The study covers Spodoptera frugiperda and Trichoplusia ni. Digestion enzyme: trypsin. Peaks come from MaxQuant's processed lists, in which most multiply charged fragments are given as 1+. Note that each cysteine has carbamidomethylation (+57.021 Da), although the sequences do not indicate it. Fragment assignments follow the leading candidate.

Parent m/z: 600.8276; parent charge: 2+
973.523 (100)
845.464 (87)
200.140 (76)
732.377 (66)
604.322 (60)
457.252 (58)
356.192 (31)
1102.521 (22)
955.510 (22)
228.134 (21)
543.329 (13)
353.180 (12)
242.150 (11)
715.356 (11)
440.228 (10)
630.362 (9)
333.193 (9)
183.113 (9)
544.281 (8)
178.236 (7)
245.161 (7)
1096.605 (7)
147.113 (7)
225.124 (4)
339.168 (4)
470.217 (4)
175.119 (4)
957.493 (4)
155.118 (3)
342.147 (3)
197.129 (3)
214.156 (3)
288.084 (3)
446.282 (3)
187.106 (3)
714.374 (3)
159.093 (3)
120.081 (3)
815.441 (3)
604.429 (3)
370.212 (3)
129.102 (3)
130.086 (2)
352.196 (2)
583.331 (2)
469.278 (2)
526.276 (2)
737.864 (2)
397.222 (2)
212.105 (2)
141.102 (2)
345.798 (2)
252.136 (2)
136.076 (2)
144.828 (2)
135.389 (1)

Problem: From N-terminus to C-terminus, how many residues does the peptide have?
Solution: Its length is 10 residues.

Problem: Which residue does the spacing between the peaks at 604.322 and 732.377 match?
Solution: Subtraction gives 128.055, which matches the residue mass of glutamine (Q) (128.059).

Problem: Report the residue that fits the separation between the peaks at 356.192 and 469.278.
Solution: The gap is 113.086, which matches leucine or isoleucine (L/I), residue mass 113.084.

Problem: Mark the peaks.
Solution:
ion	m/z
immonium F	120.081
y(1)	175.119
a(2)	200.140
int. PN	212.105
int. IQ-CO	214.156
b(2)	228.134
int. IQ	242.150
b(3)-NH3	339.168
b(3)	356.192
int. QLQ	370.212
y(4)-NH3	440.228
y(4)	457.252
b(4)	469.278
y(5)	604.322
y(6)-NH3	715.356
y(6)	732.377
y(7)	845.464
y(8)	973.523

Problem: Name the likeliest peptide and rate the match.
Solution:
#1 NIQLQFPNAR [almost certain, 99%]

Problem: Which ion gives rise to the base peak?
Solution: Ion: y(8). m/z: 973.523. Corresponds to the last 8 residues (QLQFPNAR), charge 1+.